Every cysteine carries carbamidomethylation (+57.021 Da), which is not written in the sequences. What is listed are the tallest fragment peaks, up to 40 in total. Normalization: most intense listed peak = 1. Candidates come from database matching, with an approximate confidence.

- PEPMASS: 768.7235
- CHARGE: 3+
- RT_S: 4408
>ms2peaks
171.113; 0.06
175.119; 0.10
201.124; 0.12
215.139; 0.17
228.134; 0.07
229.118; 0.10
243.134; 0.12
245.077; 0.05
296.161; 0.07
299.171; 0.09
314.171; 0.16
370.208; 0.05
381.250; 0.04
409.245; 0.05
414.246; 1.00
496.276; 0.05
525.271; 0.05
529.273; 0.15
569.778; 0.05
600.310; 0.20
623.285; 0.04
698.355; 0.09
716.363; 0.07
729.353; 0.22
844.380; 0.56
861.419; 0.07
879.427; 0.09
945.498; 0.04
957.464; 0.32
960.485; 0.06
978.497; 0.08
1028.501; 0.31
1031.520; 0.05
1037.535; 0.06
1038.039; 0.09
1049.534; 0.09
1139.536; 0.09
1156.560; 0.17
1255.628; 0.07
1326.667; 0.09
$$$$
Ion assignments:
- y1 +R, 175.12
- y4 +PAA, 414.25
- y5 +D, 529.27
- y6 +A, 600.31
- y7 +E, 729.35
- y8 +D, 844.38
- y9 +L, 957.46
- y10 +A, 1028.50
- y11 +Q, 1156.56
- y12 +V, 1255.63
- y13 +A, 1326.67
- y20²⁺, 1031.52
- b2 +EL, 243.13
- b3 +A, 314.17
- b7, 716.36
- b8 +Y, 879.43
- b9 +V, 978.50
- b10 +A, 1049.53
- y11-NH3, 1139.54
- y11-H2O²⁺, 569.78
- b3-H2O, 296.16
- b4-H2O, 409.25
- b5-H2O, 496.28
- b7-H2O, 698.36
- b8-H2O, 861.42
- b9-H2O, 960.49
- a2, 215.14
- int VA, 171.11
- int LS, 201.12
- int VQ, 228.13
- int LD, 229.12
- int DE, 245.08
- int AVQ, 299.17
- int AVQA, 370.21
Peptide: ELALSMAYVAVQALDEADPAAR
ID confidence: very high
Alternatives: none found
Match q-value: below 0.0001 | Observed mass: 2303.149 Da

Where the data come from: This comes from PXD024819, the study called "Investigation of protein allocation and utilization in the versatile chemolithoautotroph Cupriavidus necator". The sample was sourced from Cupriavidus necator H16. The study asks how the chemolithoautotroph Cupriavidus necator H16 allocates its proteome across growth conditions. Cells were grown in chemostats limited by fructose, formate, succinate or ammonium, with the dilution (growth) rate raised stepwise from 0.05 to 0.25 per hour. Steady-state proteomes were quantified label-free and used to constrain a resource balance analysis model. Experimental condition: strain: H16 (DSM 428); genome: GCA_000009285.2; material: whole cells; setting: chemostat steady state; medium: minimal medium, ammonium limitation (fructose carbon source); dilution rate: 0.20 per hour. The enzyme used for digestion was trypsin. Mass spectrometer: Q Exactive HF. Fragmentation method: HCD.